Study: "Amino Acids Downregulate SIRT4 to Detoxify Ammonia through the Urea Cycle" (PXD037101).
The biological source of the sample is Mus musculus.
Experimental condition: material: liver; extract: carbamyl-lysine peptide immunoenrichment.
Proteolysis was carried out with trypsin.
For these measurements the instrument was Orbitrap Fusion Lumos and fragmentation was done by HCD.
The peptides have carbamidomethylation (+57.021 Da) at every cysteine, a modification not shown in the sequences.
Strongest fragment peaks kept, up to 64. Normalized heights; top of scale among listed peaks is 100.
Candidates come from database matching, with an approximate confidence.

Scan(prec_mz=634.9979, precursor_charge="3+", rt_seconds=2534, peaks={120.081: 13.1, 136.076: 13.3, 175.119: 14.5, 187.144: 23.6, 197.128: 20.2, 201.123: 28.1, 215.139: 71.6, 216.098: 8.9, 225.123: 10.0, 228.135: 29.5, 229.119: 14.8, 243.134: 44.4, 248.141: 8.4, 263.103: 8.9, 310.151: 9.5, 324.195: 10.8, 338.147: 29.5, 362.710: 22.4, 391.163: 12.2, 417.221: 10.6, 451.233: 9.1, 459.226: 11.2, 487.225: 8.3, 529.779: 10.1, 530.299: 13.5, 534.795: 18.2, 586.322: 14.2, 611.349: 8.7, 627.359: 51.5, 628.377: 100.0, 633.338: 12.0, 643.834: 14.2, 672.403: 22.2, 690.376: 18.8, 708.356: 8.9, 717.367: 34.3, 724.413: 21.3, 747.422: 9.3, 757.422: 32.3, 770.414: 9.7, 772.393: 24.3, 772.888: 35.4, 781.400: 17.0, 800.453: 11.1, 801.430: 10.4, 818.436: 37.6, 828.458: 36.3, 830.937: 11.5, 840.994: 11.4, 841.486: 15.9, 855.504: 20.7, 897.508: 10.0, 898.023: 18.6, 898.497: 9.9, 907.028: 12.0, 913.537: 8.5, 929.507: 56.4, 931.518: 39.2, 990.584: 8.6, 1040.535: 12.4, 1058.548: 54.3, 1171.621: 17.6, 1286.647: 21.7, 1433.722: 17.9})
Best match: ELVQFDIETAEPLRDK
Reliability: firm
Calculated mass: 1901.9735 Da | Intensity explained: 57% | Bond coverage: 10 of 15 | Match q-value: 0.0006 | Cleavage: one end was not made by the enzyme
Peaks accounted for:
- 628.377: y5
- 215.139: a2
- 929.507: y8
- 1058.548: y9
- 243.134: b2
- 828.458: y7
- 772.888: y13-NH3(2+)
- 717.367: y12(2+)
- 757.422: y6
- 228.135: internal VQ
- 201.123: internal DI-CO
- 772.393: y13-H2O(2+)
- 1286.647: y11
- 1433.722: y12
- 1171.621: y10
- 781.400: y13(2+)
- 229.119: internal DI
- 586.322: y10(2+)
- 643.834: y11(2+)
- 120.081: immonium F
- 1040.535: y9-H2O
- 391.163: internal QFD
- 830.937: y14(2+)
- 324.195: b3-H2O
- 529.779: y9(2+)
- 225.123: b2-H2O
- 708.356: y12-H2O(2+)
- 263.103: internal FD
- 611.349: y5-NH3